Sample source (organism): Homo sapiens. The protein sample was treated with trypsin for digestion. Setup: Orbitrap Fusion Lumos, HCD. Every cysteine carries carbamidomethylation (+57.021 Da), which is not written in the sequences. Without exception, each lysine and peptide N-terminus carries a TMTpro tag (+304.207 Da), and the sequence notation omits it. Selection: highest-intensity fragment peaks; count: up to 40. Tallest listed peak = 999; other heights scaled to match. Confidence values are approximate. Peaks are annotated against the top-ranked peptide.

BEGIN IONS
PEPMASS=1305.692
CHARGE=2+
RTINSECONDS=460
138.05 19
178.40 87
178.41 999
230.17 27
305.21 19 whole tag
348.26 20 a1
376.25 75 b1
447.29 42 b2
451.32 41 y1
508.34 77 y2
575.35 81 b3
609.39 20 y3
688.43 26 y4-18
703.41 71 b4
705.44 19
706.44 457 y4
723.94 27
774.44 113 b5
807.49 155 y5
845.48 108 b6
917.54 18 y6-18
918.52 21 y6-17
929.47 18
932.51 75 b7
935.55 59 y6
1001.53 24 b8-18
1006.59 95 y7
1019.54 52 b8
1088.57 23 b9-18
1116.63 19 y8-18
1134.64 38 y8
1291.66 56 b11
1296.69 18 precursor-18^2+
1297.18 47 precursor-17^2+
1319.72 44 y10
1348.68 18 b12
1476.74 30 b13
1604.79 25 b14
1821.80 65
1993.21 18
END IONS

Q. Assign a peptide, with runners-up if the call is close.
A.
1. AAQQAASSSGQGQQAQTPTGK 0.99

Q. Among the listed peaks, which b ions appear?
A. b1, b2, b3, b4, b5, b6, b7, b8, b11, b12, b13 and b14.